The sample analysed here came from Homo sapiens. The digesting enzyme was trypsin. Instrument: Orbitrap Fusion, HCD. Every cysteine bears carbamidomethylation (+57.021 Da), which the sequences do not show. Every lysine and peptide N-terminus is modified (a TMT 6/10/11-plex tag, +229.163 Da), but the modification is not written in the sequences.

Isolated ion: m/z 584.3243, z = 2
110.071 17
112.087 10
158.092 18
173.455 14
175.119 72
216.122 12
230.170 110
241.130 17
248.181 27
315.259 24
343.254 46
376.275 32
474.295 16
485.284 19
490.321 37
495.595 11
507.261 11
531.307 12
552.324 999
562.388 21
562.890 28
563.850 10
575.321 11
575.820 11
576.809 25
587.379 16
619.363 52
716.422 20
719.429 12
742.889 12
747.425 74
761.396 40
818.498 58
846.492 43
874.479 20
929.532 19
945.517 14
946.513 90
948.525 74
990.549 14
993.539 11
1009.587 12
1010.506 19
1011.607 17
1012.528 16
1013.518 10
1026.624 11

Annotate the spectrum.
175.119	y1
343.254	b1
490.321	b2
619.363	b3
747.425	b4
846.492	b5
158.092	y1-NH3
485.284	y4-CH4SO
761.396	y6-CH4SO
929.532	b6-CH4SO
315.259	a1
719.429	a4
818.498	a5
552.324	precursor-CH4SO²⁺
575.321	precursor-H2O²⁺
112.087	Imm-R-NH3
230.170	intact tag
575.820	precursor-H2O²⁺ M+1

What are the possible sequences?
LFEQVM(ox)R
ID confidence: 0.99

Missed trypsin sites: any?
Zero.

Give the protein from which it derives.
Myeloperoxidase (MPO, P05164), residues 572 to 578.

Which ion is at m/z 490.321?
The signal at m/z 490.321 corresponds to b2, namely the first 2 residues (LF), charge 1+.